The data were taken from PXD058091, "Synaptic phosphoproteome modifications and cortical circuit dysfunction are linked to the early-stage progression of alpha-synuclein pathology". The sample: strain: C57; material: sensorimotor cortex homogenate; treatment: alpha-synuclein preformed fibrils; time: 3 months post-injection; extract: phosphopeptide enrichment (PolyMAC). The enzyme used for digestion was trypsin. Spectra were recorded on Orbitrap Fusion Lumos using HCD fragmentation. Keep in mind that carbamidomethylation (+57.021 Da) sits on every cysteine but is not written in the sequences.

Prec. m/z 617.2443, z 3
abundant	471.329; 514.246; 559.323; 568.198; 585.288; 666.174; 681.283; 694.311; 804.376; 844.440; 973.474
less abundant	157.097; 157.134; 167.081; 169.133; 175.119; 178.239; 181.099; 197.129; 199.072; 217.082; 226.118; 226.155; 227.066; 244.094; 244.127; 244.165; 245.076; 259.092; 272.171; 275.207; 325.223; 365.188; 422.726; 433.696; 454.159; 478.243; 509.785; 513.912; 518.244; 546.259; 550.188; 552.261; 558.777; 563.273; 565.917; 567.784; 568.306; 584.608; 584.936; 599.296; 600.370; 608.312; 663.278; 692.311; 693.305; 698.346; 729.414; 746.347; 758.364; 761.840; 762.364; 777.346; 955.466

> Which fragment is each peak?
275.207 [y2] | 471.329 [y4] | 600.370 [y5] | 729.414 [y6] | 844.440 [y7] | 422.726 [y7++] | 973.474 [y8] | 608.312 [y10++] | 955.466 [y8-H2O] | 478.243 [y8-H2O++] | 599.296 [y10-H2O++] | 666.174 [b7-H3PO4] | 325.223 [internal PVK]

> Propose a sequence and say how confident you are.
GGS[Phospho]S[Phospho]GEELEDEEPVKK
Confidence: almost certain

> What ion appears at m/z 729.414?
The peak at m/z 729.414 is y6: the last 6 residues (EEPVKK), charge 1+.

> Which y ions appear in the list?
y2, y4, y5, y6, y7, y8 and y10.

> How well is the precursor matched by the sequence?
The theoretical m/z is 617.2429, which gives an error of +2.3 ppm.

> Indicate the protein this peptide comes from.
Hepatoma-derived growth factor-related protein 2 (Hdgfl2, Q3UMU9), residues 364 to 379.